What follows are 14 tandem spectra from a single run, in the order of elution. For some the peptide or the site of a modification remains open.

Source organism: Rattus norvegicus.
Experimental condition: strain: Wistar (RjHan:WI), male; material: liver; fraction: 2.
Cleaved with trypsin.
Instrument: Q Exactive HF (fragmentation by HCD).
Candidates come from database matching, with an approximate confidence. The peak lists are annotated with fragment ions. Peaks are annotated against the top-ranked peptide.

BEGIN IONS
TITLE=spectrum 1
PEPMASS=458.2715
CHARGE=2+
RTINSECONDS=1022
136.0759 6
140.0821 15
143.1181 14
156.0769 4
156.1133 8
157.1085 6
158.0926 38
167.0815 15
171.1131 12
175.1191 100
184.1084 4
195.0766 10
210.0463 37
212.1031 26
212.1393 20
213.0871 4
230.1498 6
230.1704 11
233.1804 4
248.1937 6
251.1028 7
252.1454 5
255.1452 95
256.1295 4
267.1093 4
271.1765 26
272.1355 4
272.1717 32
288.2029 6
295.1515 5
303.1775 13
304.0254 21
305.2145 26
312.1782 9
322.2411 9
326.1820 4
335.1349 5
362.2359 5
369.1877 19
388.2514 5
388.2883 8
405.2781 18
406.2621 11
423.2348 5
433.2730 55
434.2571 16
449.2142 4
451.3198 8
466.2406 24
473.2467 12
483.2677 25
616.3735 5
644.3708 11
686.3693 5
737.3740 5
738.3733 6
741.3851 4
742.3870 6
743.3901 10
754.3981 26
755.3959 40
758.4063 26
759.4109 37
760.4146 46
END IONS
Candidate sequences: no confident match

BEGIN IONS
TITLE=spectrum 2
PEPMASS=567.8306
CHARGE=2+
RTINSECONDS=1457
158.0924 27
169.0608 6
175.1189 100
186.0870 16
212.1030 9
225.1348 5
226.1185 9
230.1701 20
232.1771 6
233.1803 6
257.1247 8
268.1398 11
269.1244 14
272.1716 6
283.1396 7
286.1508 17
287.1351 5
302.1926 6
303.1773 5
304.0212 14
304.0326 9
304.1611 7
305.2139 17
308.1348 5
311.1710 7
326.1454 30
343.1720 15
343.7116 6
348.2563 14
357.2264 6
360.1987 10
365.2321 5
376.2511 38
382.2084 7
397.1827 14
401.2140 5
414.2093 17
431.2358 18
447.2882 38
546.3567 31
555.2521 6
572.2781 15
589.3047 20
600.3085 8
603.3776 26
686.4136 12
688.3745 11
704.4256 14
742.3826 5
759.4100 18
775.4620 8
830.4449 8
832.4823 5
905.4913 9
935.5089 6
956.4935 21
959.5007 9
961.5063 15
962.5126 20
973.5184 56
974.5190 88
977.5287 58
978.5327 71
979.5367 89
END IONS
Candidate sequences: unassigned

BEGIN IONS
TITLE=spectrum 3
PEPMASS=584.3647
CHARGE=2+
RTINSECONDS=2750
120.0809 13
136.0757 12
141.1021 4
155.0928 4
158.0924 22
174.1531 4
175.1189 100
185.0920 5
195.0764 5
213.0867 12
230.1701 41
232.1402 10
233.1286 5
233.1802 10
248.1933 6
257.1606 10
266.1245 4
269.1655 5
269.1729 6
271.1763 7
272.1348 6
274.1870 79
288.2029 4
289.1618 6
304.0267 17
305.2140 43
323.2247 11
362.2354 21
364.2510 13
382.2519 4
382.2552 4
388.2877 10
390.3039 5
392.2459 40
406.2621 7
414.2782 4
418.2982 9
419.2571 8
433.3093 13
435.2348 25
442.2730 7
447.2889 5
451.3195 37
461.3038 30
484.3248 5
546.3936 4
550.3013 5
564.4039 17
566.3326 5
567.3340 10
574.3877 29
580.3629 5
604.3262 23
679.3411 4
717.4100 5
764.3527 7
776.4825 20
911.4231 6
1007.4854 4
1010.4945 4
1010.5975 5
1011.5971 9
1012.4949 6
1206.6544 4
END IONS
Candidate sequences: unassigned

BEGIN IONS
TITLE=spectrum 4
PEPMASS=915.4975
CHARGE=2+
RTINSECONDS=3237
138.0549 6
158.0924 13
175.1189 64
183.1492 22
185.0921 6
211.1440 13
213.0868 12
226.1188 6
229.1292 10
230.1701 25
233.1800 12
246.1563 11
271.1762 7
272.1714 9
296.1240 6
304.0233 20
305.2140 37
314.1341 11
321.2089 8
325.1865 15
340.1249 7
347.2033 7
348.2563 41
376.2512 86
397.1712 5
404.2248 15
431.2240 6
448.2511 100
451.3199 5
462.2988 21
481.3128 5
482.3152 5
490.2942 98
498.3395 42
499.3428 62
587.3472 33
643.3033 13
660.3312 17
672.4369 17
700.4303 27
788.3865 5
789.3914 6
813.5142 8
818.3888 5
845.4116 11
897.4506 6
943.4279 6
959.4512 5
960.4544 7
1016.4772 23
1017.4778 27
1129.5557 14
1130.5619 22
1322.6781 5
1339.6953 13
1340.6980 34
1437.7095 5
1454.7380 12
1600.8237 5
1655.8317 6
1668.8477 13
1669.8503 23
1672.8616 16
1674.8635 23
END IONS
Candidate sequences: unknown

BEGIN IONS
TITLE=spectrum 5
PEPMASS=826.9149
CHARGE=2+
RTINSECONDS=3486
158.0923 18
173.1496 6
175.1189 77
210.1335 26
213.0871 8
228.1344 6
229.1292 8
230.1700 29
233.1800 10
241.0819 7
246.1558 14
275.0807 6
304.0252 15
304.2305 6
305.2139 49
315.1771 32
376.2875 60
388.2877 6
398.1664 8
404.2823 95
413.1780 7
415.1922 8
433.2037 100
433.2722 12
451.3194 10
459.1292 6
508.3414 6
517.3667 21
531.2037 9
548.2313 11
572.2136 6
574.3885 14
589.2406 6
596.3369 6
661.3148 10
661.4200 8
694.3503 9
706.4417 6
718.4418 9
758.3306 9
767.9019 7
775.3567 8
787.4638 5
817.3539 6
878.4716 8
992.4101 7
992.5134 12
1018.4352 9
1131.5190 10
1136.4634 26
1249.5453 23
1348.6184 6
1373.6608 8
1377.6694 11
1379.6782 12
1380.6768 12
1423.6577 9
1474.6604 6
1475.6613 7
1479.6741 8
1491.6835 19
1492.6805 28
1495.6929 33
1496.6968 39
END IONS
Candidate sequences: unknown

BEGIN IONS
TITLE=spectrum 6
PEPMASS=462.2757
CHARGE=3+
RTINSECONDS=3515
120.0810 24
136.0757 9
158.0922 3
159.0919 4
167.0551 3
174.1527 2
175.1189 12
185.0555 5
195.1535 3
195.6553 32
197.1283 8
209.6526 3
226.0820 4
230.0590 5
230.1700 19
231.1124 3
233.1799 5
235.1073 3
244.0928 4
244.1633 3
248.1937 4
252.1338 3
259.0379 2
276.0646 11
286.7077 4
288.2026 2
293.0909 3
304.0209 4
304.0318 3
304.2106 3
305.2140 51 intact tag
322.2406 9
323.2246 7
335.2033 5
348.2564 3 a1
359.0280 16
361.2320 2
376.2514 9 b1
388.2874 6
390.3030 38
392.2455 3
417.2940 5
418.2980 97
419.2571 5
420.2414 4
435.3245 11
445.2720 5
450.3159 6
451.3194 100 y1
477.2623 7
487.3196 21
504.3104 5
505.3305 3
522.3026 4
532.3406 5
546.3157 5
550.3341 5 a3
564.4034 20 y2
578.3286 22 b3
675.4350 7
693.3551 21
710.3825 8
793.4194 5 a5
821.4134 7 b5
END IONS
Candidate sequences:
  (+304.21)-AMAENLK(+304.21): 40%

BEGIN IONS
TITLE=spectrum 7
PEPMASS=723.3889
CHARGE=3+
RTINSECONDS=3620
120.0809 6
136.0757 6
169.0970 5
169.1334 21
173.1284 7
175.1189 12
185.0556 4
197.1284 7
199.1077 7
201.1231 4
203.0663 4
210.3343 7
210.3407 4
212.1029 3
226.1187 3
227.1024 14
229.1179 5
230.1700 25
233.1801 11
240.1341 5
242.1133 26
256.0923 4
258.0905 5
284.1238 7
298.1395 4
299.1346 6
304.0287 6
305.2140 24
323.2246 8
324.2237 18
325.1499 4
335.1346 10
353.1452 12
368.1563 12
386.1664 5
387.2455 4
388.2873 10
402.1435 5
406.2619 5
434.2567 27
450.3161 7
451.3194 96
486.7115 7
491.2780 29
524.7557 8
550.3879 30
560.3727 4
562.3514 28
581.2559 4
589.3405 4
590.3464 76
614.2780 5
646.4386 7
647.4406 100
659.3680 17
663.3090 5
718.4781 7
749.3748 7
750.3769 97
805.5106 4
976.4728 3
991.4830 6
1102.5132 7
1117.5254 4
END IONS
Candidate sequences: none found

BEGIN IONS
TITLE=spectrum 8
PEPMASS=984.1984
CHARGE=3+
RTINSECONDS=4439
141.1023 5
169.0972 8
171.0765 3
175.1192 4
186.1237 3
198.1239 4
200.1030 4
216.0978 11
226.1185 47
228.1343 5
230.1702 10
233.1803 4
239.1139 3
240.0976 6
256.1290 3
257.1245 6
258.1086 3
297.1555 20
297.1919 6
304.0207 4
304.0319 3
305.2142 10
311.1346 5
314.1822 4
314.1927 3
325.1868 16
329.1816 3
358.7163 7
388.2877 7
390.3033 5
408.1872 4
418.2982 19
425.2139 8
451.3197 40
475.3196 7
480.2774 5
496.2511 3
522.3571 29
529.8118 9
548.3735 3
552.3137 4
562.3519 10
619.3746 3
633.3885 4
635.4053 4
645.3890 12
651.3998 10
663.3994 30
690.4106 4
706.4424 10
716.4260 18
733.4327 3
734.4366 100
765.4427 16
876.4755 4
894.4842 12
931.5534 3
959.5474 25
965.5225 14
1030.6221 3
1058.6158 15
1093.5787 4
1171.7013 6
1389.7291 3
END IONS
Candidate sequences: not identified

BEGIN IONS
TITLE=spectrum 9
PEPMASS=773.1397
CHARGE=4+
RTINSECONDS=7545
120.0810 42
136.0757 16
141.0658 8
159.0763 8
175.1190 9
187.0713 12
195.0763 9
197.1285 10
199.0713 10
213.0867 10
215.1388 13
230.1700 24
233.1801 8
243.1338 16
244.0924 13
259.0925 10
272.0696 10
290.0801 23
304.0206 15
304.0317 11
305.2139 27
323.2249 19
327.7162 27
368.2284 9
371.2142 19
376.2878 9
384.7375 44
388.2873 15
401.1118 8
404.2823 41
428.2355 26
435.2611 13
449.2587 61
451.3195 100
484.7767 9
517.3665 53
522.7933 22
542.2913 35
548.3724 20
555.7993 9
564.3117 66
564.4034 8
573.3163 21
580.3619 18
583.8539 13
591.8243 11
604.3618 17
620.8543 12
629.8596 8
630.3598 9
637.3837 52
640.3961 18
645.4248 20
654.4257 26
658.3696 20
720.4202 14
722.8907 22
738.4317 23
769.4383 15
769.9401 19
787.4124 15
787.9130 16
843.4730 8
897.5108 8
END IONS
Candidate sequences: no reliable match

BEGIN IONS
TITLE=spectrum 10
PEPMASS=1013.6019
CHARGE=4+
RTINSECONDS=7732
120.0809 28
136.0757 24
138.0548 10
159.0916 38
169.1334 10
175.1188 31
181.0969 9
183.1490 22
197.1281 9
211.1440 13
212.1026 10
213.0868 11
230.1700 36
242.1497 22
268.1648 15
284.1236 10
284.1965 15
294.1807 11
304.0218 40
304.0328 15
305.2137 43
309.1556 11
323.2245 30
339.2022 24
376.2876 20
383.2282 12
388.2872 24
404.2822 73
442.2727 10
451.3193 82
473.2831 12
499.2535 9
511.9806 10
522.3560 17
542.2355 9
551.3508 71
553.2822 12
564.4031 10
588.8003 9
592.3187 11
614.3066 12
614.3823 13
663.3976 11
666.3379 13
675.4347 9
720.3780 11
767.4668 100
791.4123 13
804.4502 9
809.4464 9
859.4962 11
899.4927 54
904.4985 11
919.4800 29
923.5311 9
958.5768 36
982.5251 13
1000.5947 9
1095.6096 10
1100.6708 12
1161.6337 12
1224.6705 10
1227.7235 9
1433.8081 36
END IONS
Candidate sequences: none found

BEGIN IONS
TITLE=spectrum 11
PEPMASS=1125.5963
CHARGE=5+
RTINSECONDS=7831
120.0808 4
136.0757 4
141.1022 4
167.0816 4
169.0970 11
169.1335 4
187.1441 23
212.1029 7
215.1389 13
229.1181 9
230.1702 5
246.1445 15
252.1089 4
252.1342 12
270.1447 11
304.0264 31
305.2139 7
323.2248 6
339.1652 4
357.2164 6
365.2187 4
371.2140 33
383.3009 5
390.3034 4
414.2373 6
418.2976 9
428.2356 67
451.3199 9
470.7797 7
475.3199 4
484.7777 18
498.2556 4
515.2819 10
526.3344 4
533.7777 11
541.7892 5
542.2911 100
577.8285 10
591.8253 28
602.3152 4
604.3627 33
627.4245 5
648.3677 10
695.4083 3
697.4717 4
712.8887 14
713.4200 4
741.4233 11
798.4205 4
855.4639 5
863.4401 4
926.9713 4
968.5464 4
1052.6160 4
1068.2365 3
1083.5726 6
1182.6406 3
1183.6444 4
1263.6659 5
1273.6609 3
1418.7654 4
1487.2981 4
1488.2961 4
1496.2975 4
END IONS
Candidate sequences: unknown

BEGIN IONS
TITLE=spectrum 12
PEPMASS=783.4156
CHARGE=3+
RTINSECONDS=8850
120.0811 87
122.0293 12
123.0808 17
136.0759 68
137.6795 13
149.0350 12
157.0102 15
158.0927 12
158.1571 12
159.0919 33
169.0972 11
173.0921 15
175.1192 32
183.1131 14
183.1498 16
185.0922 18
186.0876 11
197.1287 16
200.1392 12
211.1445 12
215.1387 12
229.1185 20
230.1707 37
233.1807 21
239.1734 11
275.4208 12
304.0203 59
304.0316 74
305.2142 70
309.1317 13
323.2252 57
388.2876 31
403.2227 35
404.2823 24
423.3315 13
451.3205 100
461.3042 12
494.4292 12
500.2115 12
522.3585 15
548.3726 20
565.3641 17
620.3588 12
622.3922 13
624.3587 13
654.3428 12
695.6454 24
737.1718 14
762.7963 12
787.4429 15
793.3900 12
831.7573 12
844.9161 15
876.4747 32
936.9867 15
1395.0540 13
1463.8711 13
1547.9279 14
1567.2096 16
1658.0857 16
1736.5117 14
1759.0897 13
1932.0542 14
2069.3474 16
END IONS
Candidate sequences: unknown

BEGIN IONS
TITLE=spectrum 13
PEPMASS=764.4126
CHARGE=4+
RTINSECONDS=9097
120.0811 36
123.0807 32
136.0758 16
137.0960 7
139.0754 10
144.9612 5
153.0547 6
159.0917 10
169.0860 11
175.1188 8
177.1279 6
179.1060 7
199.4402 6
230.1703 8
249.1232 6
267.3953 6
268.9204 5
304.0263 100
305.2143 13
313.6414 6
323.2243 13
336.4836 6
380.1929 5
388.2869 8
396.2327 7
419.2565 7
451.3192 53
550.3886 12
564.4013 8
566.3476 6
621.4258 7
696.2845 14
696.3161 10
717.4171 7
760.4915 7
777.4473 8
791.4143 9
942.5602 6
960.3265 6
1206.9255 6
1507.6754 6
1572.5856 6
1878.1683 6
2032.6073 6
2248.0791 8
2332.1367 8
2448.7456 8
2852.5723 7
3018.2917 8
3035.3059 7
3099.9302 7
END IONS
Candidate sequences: unidentified

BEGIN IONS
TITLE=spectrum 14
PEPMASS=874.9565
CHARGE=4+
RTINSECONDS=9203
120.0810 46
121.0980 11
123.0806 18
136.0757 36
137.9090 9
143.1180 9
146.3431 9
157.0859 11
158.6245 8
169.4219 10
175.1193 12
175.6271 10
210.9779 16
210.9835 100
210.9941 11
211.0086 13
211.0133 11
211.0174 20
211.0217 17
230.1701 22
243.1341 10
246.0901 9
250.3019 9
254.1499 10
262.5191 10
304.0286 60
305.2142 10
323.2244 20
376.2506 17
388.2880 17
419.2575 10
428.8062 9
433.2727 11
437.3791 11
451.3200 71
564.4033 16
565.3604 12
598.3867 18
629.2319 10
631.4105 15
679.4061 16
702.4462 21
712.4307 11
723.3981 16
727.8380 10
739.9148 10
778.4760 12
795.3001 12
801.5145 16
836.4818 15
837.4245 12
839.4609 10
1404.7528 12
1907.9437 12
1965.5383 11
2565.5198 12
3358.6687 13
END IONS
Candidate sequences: none found